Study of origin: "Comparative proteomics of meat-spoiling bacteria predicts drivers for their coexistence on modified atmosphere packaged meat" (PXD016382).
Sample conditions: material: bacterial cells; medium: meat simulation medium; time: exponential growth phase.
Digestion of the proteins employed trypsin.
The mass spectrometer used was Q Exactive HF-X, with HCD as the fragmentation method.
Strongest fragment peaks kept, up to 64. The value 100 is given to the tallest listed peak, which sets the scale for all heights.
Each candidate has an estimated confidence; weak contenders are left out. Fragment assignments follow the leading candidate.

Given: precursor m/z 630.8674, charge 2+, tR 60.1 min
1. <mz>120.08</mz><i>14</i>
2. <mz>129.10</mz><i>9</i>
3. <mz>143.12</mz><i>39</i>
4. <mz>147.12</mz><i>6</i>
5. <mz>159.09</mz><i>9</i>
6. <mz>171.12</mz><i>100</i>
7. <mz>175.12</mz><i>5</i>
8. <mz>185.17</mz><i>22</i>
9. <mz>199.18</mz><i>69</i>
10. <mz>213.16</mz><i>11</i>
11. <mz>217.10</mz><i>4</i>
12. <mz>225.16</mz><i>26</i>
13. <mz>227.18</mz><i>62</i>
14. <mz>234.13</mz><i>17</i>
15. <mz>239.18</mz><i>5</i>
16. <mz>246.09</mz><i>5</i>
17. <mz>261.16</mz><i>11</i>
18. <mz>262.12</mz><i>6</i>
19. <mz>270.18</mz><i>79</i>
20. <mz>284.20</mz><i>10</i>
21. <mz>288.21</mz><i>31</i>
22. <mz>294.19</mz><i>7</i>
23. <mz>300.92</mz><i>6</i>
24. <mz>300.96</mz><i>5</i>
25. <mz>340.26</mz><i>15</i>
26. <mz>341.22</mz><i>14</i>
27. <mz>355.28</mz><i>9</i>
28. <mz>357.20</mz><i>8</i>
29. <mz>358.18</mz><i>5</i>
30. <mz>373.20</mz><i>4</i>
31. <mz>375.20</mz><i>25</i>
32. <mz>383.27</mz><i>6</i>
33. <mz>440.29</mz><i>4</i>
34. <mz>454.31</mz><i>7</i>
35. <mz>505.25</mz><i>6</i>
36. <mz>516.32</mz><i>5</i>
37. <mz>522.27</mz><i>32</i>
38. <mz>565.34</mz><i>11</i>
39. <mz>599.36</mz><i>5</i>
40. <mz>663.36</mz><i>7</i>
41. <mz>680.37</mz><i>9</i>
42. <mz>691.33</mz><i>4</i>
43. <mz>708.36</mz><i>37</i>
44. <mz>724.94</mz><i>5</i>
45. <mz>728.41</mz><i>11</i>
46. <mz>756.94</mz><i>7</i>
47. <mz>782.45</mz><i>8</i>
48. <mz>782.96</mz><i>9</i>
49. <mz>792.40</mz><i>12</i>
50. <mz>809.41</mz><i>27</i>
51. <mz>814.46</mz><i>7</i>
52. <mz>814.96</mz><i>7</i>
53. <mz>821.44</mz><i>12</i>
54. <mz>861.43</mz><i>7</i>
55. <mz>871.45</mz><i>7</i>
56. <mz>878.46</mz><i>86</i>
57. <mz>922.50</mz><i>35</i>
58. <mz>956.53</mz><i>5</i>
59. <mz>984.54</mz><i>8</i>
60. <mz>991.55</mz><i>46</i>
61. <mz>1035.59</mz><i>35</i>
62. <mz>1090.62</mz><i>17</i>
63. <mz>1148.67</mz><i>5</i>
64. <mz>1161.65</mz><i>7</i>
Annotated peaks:
- 147.12: y1 +K
- 261.16: y2 +N
- 375.20: y3 +N
- 522.27: y4 +F
- 708.36: y5 +W
- 821.44: y6 +L
- 878.46: y7 +G
- 991.55: y8 +L
- 1090.62: y9 +V
- 1161.65: y10 +A
- 171.12: b2 +VA
- 270.18: b3 +V
- 383.27: b4 +L
- 440.29: b5 +G
- 129.10: y1-H2O
- 357.20: y3-H2O
- 358.18: y3-NH3
- 505.25: y4-NH3
- 691.33: y5-NH3
- 861.43: y7-NH3
- 143.12: a2
- 355.28: a4
- 185.17: internal-VL-CO
- 213.16: internal-VL
- 234.13: internal-FN-CO
- 262.12: internal-FN
- 284.20: internal-AVL
- 341.22: internal-AVLG
- 120.08: F immonium
- 159.09: W immonium
Candidate: VAVLGLWFNNK [99%]
Theoretical neutral mass: 1259.7026 Da | Explained intensity: 58% | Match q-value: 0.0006 | Species: Carnobacterium divergens | Measured neutral mass: 1259.720 Da